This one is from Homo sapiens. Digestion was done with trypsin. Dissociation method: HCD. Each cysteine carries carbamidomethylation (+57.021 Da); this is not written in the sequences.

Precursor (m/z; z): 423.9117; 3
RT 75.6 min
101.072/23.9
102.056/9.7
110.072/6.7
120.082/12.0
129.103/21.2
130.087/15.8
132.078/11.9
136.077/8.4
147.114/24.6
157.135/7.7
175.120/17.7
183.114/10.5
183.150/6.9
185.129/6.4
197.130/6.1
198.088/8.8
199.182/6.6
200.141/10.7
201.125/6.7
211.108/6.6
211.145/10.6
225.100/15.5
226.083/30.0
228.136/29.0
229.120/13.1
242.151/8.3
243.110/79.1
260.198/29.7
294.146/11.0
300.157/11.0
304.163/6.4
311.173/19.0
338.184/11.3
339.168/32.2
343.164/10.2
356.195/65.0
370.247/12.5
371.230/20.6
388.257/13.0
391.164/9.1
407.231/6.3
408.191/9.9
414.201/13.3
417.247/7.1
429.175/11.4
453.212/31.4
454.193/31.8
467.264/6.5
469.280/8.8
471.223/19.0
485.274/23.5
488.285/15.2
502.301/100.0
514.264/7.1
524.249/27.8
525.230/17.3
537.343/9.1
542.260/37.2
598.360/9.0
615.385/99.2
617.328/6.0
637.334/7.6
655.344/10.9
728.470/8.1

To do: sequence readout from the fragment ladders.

Precursor neutral mass is 1268.713 Da (m/z 423.9117, charge state 3+).

y series | from C-terminus | start H2O + H+ (19.018):
y1 147.114: +128.096 = K
y2 260.198: +113.084 = L/I
y3 388.257: +128.059 = Q
y4 502.301: +114.044 = N
y5 615.385: +113.084 = L/I
y6 728.470: +113.085 = L/I
The last y ion falls 541.25 short of MH+, which corresponds to residues left unassigned

Reading from the N-terminal end, the b series starts at a proton (1.007):
b2 243.110: +242.103 = a gap that could be N + Q
b3 356.195: +113.085 = L/I
b4 471.223: +115.028 = D
b5 542.260: +71.037 = A
b6 655.344: +113.084 = L/I

What the steps support is [242.103]LDALLNQLK; they leave the rest open. L = Leu or Ile.

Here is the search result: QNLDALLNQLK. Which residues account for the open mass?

QN accounts for the 242.103 gap (calc. 242.102).
Total: 1268.709 Da calculated, 1268.713 Da from the precursor.

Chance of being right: 0.99
Fragment matches:
147.114	y(1)
260.198	y(2)
388.257	y(3)
502.301	y(4)
615.385	y(5)
728.470	y(6)
243.110	b(2)
356.195	b(3)
471.223	b(4)
542.260	b(5)
655.344	b(6)
129.103	y(1)-H2O
130.087	y(1)-NH3
370.247	y(3)-H2O
371.230	y(3)-NH3
485.274	y(4)-NH3
598.360	y(5)-NH3
225.100	b(2)-H2O
226.083	b(2)-NH3
338.184	b(3)-H2O
339.168	b(3)-NH3
453.212	b(4)-H2O
454.193	b(4)-NH3
524.249	b(5)-H2O
525.230	b(5)-NH3
637.334	b(6)-H2O
101.072	a(1)
514.264	a(5)
157.135	int. AL-CO
185.129	int. AL
200.141	int. NL-CO
201.125	int. LD-CO
228.136	int. NL
229.120	int. LD
242.151	int. QL
300.157	int. LDA
343.164	int. NLD
414.201	int. NLDA
469.280	int. LLNQ